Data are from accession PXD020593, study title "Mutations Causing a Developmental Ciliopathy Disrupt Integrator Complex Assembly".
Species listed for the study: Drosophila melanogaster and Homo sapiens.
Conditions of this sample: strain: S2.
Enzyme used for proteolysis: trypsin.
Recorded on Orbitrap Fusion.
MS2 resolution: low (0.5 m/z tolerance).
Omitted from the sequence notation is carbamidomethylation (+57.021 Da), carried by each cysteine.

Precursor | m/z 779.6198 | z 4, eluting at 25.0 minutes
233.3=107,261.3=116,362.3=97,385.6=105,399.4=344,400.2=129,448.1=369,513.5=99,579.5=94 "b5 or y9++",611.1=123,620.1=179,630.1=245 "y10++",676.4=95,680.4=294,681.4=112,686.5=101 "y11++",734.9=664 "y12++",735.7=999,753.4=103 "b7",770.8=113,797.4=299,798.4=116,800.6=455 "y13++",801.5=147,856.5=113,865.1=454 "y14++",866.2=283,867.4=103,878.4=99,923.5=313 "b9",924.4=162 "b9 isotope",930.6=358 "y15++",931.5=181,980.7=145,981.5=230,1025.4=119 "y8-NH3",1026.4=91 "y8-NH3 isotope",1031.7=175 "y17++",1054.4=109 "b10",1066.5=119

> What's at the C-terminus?
R, that is, arginine.

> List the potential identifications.
ILHSQSSLGMTTMEMPLTDSDKLCTYR (confident, 99%)

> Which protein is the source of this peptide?
Integrator complex subunit 2 (IntS2, Q9VX31, Drosophila melanogaster), residues 1052 to 1078.

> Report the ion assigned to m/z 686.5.
The ion y11++ gives the peak at m/z 686.5; it corresponds to the last 11 residues (LTDSDKLCTYR), charge 2+.